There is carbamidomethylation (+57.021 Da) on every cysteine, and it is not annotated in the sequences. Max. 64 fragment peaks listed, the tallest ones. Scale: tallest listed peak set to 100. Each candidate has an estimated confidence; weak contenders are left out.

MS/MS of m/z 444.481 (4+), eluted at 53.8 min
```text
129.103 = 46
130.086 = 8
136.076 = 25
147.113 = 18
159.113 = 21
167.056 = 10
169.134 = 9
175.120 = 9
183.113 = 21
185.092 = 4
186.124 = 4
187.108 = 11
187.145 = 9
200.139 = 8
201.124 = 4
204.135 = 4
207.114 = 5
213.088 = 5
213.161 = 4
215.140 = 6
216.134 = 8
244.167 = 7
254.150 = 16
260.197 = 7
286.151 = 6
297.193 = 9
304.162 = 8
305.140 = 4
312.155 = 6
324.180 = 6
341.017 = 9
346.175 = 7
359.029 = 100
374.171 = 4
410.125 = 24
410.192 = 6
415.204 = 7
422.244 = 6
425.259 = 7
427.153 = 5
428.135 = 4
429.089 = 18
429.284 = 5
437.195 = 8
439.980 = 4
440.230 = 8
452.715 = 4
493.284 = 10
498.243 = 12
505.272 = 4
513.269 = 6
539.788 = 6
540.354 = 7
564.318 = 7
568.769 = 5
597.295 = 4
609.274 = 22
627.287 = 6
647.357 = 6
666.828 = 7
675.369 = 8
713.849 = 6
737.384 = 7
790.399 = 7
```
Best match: QVSKPVDVENDAAM[Oxidation]KK
Certainty: probable
Calculated monoisotopic mass: 1773.8931 Da
Cleavages seen: 6 of 15
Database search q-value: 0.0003
Protein match: T-complex protein 1 subunit gamma (CCT3, P39077)
Residues: 138-153
Species: Saccharomyces cerevisiae
Stretches of unproven order: Q1-K4, P5-V6, D7-D11, M14-K15
Peak labels: 147.113 (y1) | 422.244 (y3) | 493.284 (y4) | 564.318 (y5) | 568.769 (y10(2+)) | 666.828 (y12(2+)) | 129.103 (y1-H2O) | 130.086 (y1-NH3) | 429.284 (y4-CH4SO) | 452.715 (y8-H2O(2+)) | 737.384 (b7-NH3) | 597.295 (b11-H2O(2+)) | 200.139 (a2) | 439.980 (prec-H2O(4+)) | 440.230 (prec-H2O(4+) 13C)

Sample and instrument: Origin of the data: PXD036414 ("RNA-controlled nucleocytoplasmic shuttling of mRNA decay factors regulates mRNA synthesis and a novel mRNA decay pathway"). In terms of species, the sample is from Saccharomyces cerevisiae. The study asks how nucleocytoplasmic shuttling of the yeast mRNA decay factor Xrn1, imported by the karyopherin Kap120 through two nuclear localization sequences, controls mRNA synthesis and decay. Proteomics runs profile the interactome of FLAG-tagged Xrn1 purified from yeast. Sample details: treatment: anti-FLAG pull-down (bait Xrn1-FLAG); extract: SDS-PAGE in-gel tryptic digest. The digest was prepared with trypsin. Peptides were fragmented with HCD and the spectra were recorded on Q Exactive.